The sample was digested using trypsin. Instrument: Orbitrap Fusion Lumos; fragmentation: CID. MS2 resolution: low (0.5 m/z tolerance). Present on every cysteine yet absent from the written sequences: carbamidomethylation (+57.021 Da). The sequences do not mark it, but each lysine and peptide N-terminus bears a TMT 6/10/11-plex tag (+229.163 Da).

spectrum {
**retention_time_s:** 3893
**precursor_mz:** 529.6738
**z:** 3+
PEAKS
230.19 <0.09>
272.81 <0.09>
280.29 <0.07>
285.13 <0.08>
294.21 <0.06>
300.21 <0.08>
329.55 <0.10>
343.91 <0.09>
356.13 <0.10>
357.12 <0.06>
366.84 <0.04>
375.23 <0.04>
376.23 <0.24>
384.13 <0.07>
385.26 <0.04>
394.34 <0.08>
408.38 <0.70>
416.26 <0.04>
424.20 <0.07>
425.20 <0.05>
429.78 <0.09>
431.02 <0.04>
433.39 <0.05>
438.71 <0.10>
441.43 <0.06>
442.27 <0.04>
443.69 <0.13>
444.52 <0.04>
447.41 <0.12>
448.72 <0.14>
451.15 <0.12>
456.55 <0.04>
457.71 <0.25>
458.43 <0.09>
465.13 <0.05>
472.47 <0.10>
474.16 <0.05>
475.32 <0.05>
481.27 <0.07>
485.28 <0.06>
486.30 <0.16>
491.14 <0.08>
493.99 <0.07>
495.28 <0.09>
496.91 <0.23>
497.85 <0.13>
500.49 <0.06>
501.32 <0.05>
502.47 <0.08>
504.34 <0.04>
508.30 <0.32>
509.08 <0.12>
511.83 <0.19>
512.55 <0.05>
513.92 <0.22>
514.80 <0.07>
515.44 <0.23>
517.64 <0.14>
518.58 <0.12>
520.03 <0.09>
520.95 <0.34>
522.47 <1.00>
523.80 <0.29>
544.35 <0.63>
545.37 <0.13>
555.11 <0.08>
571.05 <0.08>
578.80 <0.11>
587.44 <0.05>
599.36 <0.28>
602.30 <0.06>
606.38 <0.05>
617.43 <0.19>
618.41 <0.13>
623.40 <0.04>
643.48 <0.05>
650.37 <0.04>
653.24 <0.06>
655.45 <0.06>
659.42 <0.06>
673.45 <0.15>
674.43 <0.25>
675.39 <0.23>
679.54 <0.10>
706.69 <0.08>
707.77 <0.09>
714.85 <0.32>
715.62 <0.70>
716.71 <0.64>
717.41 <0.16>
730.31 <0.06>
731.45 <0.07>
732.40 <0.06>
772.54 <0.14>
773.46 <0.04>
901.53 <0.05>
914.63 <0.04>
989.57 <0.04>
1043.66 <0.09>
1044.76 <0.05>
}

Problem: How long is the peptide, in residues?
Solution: Residues: 8.

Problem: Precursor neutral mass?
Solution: Applying (m/z − 1.00728) × 3 yields 1586.000 Da.

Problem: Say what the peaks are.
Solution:
* 376.23 = y1 +K
* 447.41 = y2 +A
* 544.35 = y3 +P
* 272.81 = y3^2
* 673.45 = y4 +E
* 772.54 = y5 +V
* 901.53 = y6 +E
* 451.15 = y6^2
* 587.44 = b1 +K
* 343.91 = b2^2 +V
* 408.38 = b3^2 +E
* 914.63 = b4 +V
* 457.71 = b4^2
* 1043.66 = b5 +E
* 522.47 = b5^2
* 571.05 = b6^2 +P
* 606.38 = b7^2 +A
* 523.80 = parent-H2O^3
* 545.37 = y3 M+1
* 773.46 = y5 M+1
* 1044.76 = b5 M+1

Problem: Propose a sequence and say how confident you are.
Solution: KVEVEPAK - 99%

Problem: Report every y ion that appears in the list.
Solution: y1, y2, y3, y4, y5 and y6.

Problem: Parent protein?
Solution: Titin (Ttn, A2ASS6), residues 10424 to 10431.

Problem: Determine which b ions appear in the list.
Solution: b1, b2, b3, b4, b5, b6 and b7.

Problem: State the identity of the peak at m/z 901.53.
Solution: The ion y6 gives the peak at m/z 901.53; it corresponds to the last 6 residues (EVEPAK), charge 1+.